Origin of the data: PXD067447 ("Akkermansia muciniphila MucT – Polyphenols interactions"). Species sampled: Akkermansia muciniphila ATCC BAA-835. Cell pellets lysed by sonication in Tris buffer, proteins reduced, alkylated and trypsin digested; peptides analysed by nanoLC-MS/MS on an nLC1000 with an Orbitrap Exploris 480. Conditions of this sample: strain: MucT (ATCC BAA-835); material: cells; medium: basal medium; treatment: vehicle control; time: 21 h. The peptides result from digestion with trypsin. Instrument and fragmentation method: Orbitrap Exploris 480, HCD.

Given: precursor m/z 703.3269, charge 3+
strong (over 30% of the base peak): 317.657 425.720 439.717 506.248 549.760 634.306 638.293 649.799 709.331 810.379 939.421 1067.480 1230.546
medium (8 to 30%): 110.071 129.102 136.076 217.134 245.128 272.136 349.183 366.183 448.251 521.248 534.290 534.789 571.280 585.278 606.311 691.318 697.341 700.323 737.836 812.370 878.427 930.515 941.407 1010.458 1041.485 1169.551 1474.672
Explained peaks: immonium H at 110.071, immonium Y at 136.076, y2-NH3 at 245.128, b2 at 272.136, b5++ at 317.657, y3 at 349.183, b6++ at 366.183, b7++ at 439.717, y4 at 448.251, b4 at 506.248, b8++ at 521.248, b9++ at 549.760, b10++ at 585.278, a5 at 606.311, b5 at 634.306, y6 at 638.293, b11++ at 649.799, y7-H2O at 691.318, b12++ at 700.323, y7 at 709.331, y14++ at 737.836, y8 at 810.379, b7 at 878.427, y9 at 939.421, y10 at 1010.458, b8 at 1041.485, y11 at 1067.480, b10 at 1169.551, y12 at 1230.546, y14 at 1474.672
Likeliest peptide: DRPHQPFYGAETASCVSSR - confident, 99%
Precursor error: +2.2 ppm | Intensity explained: 86% | Species: Akkermansia muciniphila